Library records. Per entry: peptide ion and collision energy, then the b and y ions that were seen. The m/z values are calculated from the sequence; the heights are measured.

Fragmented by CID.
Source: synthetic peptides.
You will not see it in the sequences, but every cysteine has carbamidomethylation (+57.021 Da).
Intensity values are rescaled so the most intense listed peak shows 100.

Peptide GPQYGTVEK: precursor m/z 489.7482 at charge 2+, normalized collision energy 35
	147.113[3] y1
	155.081[7] b2
	267.150[1] y5++
	276.155[6] y2
	283.140[10] b3
	348.682[1] y6++
	375.224[11] y3
	412.711[13] y7++
	446.203[31] b4
	461.237[19] y8++
	476.271[10] y4
	503.225[3] b5
	533.293[69] y5
	604.273[3] b6
	696.356[100] y6
	703.341[3] b7
	824.415[32] y7
	832.384[9] b8

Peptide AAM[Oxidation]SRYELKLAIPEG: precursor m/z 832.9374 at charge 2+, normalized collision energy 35
	290.117[1] b3
	302.135[37] y3
	364.221[1] y7++
	377.149[1] b4
	413.182[2] b7++
	415.219[7] y4
	485.284[1] y9++
	486.256[1] y5
	533.250[6] b5
	590.313[11] b10++
	599.340[3] y6
	625.832[28] b11++
	682.374[40] b12++
	696.313[4] b6
	727.435[5] y7
	730.900[11] b13++
	795.421[59] b14++
	797.419[5] y14++
	825.356[9] b7
	840.519[2] y8
	938.440[59] b8
	969.562[1] y9
	1066.535[13] b9
	1132.625[1] y10
	1179.619[8] b10
	1250.656[12] b11
	1363.740[100] b12
	1375.758[1] y12
	1460.793[1] b13

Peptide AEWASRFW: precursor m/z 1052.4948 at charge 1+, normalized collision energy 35
	352.166[2] y2
	387.166[3] b3
	458.203[6] b4
	508.267[1] y3
	545.235[3] b5
	595.299[3] y4
	666.336[10] y5
	701.337[29] b6
	848.405[14] b7
	852.415[100] y6
	981.458[1] y7

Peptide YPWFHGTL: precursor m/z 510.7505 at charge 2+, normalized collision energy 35
	214.119[1] y4++
	233.150[16] y2
	261.123[11] b2
	290.171[2] y3
	366.169[1] b5++
	380.692[17] y6++
	394.679[4] b6++
	427.230[8] y4
	429.219[100] y7++
	445.203[59] b7++
	447.203[7] b3
	574.298[10] y5
	594.271[3] b4
	731.330[14] b5
	760.378[40] y6
	788.352[6] b6
	857.430[17] y7
	889.399[7] b7

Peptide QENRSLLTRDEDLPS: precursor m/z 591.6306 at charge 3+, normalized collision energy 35
	203.103[100] y2
	258.108[1] b2
	264.630[1] b4++
	308.146[1] b5++
	316.187[7] y3
	364.688[2] b6++
	372.151[1] b3
	416.196[1] y7++
	421.230[3] b7++
	431.214[1] y4
	466.720[1] y8++
	471.754[1] b8++
	523.262[1] y9++
	528.253[2] b4
	549.804[5] b9++
	560.256[2] y5
	579.804[74] y10++
	607.318[9] b10++
	615.284[1] b5
	623.320[1] y11++
	671.839[13] b11++
	675.283[1] y6
	701.370[1] y12++
	728.369[2] b6
	729.353[69] b12++
	758.392[2] y13++
	822.913[1] y14++
	831.384[1] y7
	834.421[1] b14++
	841.453[1] b7
	932.432[3] y8
	942.500[1] b8
	1045.516[2] y9
	1213.628[1] b10

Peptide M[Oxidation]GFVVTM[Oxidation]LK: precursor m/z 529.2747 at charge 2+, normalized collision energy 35
	205.064[18] b2
	260.197[4] y2
	304.178[1] y5++
	352.133[62] b3
	353.712[1] y6++
	407.232[4] y3
	427.246[2] y7++
	451.201[71] b4
	455.757[1] y8++
	508.280[35] y4
	550.269[12] b5
	607.348[68] y5
	651.317[2] b6
	706.417[100] y6
	798.352[2] b7
	853.485[15] y7
	910.507[5] y8
	911.437[5] b8

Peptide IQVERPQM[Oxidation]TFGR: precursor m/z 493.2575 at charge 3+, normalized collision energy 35
	175.119[1] y1
	190.108[1] y3++
	232.140[1] y2
	240.632[1] y4++
	242.150[20] b2
	313.685[1] b5++
	314.150[1] y5++
	341.218[4] b3
	362.211[1] b6++
	378.179[1] y6++
	379.209[1] y3
	426.705[3] y7++
	470.261[1] b4
	480.257[1] y4
	499.758[1] b8++
	504.756[3] y8++
	550.282[1] b9++
	569.277[20] y9++
	618.811[100] y10++
	623.816[1] b10++
	626.362[1] b5
	627.292[1] y5
	652.327[1] b11++
	682.841[15] y11++
	723.415[1] b6
	755.350[1] y6
	851.473[1] b7
	852.403[1] y7
	1137.547[1] y9

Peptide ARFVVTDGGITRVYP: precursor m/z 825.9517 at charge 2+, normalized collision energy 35
	279.134[1] y2
	375.214[1] b3
	378.202[1] y3
	403.232[1] y7++
	431.743[1] y8++
	452.238[1] b9++
	474.282[2] b4
	508.780[1] b10++
	534.303[1] y4
	559.304[1] b11++
	573.351[3] b5
	589.314[1] y11++
	635.351[1] y5
	637.354[9] b12++
	674.398[3] b6
	686.888[7] b13++
	712.383[1] y13++
	748.435[2] y6
	768.420[35] b14++
	789.425[100] b7
	790.433[44] y14++
	805.457[4] y7
	846.447[1] b8
	862.478[99] y8
	903.468[2] b9
	977.505[4] y9
	1016.552[4] b10
	1078.553[6] y10
	1117.600[1] b11
	1177.621[5] y11
	1273.701[1] b12
	1276.690[2] y12
	1423.758[6] y13

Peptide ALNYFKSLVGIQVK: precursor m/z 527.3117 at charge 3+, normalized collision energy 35
	185.128[9] b2
	187.624[1] y3++
	244.166[1] y4++
	246.181[1] y2
	272.676[2] y5++
	299.171[3] b3
	322.211[9] y6++
	369.203[1] b6++
	374.240[2] y3
	378.753[1] y7++
	412.719[1] b7++
	422.269[1] y8++
	462.235[4] b4
	469.261[7] b8++
	486.316[1] y9++
	487.324[8] y4
	518.795[19] b9++
	544.345[50] y5
	547.306[2] b10++
	559.850[12] y10++
	603.848[1] b11++
	609.303[6] b5
	641.382[12] y11++
	643.414[23] y6
	667.877[2] b12++
	698.403[100] y12++
	717.411[1] b13++
	737.398[2] b6
	754.945[2] y13++
	756.498[1] y7
	824.430[3] b7
	843.530[1] y8
	937.514[9] b8
	971.625[1] y9
	1036.583[1] b9
	1093.604[1] b10
	1118.693[1] y10
	1206.688[1] b11

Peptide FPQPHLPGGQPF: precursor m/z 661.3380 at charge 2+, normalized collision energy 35
	245.128[3] b2
	263.139[47] y2
	373.187[4] b3
	391.198[1] y3
	409.221[2] b7++
	448.219[2] y4
	466.243[1] b9++
	470.240[2] b4
	475.248[2] y9++
	505.241[7] y5
	530.272[15] b10++
	539.277[6] y10++
	578.799[100] b11++
	587.804[34] y11++
	602.293[44] y6
	607.299[3] b5
	715.377[4] y7
	720.383[35] b6
	817.436[4] b7
	852.436[3] y8
	874.457[2] b8
	931.478[4] b9
	949.489[10] y9
	1059.537[67] b10
	1077.548[1] y10
	1156.590[8] b11
	1174.600[1] y11

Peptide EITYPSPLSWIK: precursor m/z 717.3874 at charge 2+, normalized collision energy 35
	243.134[2] b2
	260.197[1] y2
	344.182[3] b3
	372.226[1] y6++
	415.742[1] y7++
	446.276[1] y3
	464.269[5] y8++
	507.245[5] b4
	533.308[2] y4
	545.800[7] y9++
	596.324[4] y10++
	604.298[1] b5
	646.392[1] y5
	652.866[1] y11++
	691.330[1] b6
	743.445[4] y6
	788.383[1] b7
	830.477[3] y7
	901.467[1] b8
	927.530[100] y8
	988.499[1] b9
	1090.593[8] y9
	1174.578[1] b10
	1191.641[10] y10
	1287.662[2] b11
	1304.725[1] y11

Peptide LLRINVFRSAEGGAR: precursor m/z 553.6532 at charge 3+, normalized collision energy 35
	175.119[10] y1
	192.142[1] b3++
	227.175[5] b2
	245.124[1] y5++
	246.156[1] y2
	303.178[2] y3
	305.705[1] b5++
	324.159[1] y7++
	355.240[4] b6++
	360.199[56] y4
	383.277[14] b3
	402.210[5] y8++
	475.744[15] y9++
	489.242[21] y5
	496.361[12] b4
	506.824[28] b8++
	525.278[16] y10++
	560.279[12] y6
	582.299[31] y11++
	585.859[9] b10++
	610.404[13] b5
	638.841[80] y12++
	647.311[55] y7
	650.380[100] b11++
	678.891[10] b12++
	707.402[54] b13++
	709.472[43] b6
	716.892[8] y13++
	742.920[91] b14++
	773.434[1] y14++
	803.412[1] y8
	856.540[12] b7
	950.480[1] y9
	1012.641[1] b8
	1049.549[1] y10
	1099.673[1] b9
	1170.711[1] b10

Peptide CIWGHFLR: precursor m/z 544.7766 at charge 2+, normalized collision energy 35
	175.119[11] y1
	274.122[17] b2
	286.669[6] y4++
	288.203[6] y2
	315.180[2] y5++
	401.179[3] b6++
	408.219[16] y6++
	435.271[16] y3
	457.721[4] b7++
	460.201[13] b3
	464.761[6] y7++
	517.223[30] b4
	572.330[14] y4
	629.352[36] y5
	654.282[9] b5
	801.350[5] b6
	815.431[100] y6
	914.434[12] b7
	928.515[1] y7